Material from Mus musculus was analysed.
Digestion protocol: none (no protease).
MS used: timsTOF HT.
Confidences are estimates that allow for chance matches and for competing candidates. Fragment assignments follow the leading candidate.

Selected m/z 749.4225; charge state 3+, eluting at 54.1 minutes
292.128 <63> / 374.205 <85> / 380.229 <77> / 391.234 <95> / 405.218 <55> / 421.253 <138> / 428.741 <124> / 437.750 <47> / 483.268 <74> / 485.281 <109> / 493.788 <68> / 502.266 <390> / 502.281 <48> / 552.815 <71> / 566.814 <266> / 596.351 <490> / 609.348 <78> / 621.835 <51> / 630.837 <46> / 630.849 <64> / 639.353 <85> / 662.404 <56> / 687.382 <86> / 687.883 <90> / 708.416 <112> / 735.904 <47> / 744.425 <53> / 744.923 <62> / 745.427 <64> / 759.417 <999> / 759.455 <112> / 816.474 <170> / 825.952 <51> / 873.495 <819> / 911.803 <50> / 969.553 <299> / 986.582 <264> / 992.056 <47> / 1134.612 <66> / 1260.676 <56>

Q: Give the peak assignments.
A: {"YQ internal": 292.128, "LYP internal": 374.205, "y6^2+": 380.229, "y3": 421.253, "b7^2+": 428.741, "b4": 483.268, "b8^2+": 485.281, "y9^2+": 493.788, "PLYQ internal": 502.266, "b9^2+": 566.814, "b5": 596.351, "b10-H2O^2+": 621.835, "b10^2+": 630.837, "y11^2+": 639.353, "y5": 662.404, "b11^2+": 687.382, "b11^2+ 13C": 687.883, "b13-NH3^2+": 735.904, "y13^2+": 744.425, "y13^2+ 13C": 744.923, "y13^2+ 13C2": 745.427, "b6": 759.417, "y6": 759.455, "y7": 816.474, "y14^2+": 825.952, "y8": 873.495, "b8": 969.553, "y9": 986.582, "b10": 1260.676}

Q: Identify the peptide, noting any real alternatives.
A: [Acetyl]-ARNVLYPLYQLGGPQLRVF
Chance of being right: 0.99